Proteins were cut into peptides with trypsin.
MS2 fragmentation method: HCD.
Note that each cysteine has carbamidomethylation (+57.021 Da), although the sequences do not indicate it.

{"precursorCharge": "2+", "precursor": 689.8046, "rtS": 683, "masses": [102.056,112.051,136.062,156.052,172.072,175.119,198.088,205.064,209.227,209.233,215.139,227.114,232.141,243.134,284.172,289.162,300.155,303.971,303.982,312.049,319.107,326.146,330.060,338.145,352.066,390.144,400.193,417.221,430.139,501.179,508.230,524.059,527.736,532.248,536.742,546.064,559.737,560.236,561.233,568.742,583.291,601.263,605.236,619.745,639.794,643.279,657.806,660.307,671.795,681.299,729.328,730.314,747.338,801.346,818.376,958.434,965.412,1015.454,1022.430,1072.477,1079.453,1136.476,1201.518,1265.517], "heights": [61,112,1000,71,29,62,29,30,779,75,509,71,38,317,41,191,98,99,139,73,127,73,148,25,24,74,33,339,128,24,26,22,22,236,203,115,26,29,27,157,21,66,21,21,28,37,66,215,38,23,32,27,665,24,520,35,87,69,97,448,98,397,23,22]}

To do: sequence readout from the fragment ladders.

The precursor sits at m/z 689.8046 with charge 2+, so the neutral mass is 1377.595 Da.

y series, reading in from the C-terminus, initial value water plus a proton (19.018):
y1 175.119: +156.101 = R
y2 232.141: +57.022 = G
y3 289.162: +57.021 = G
y4 417.221: +128.059 = Q
y5 532.248: +115.027 = D
y6 660.307: +128.059 = Q
y7 747.338: +87.031 = S
y8 818.376: +71.038 = A
y9 965.412: +147.036 = M(+15.99)
y10 1022.430: +57.018 = G
y11 1079.453: +57.023 = G
y12 1136.476: +57.023 = G
y13 1265.517: +129.041 = E
Spacing between the final y ion and MH+: 113.08 = L/I

b ladder, read from the N-terminal end, beginning with a proton (1.007):
b2 243.134: +242.127 = a mass that would fit E + L/I, or K + N
b3 300.155: +57.021 = G
b? 561.233: +261.078 = a mass that would fit C(+57.02) + T, or M(+15.99) + N

The matching sequence is LEGGGM(ox)ASQDQGGR, which has a calculated mass of 1377.594 Da. The mass differences alone cannot distinguish L from I.

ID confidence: 99%
Fragment matches: 747.338 y7+, 818.376 y8+, 215.139 a2+, 1072.477 y12-CH4SO+, 1136.476 y12+, 417.221 y4+, 243.134 b2+, 532.248 y5+, 660.307 y6+, 536.742 y12-CH4SO++, 289.162 y3+, 568.742 y12++, 319.107 int GGGM(ox), 300.155 b3+, 1079.453 y11+, 1022.430 y10+, 965.412 y9+, 1015.454 y11-CH4SO+, 657.806 parent-CH4SO++, 175.119 y1+, 102.056 immonium E, 232.141 y2+, 643.279 y6-NH3+, 958.434 y10-CH4SO+, 400.193 y4-NH3+, 729.328 y7-H2O+, 205.064 int GM(ox), 172.072 int GGG, 560.236 y12-H2O++ iso1, 561.233 b6+, 730.314 y7-NH3+, 559.737 y12-H2O++, 801.346 y8-NH3+, 1201.518 y13-CH4SO+, 1265.517 y13+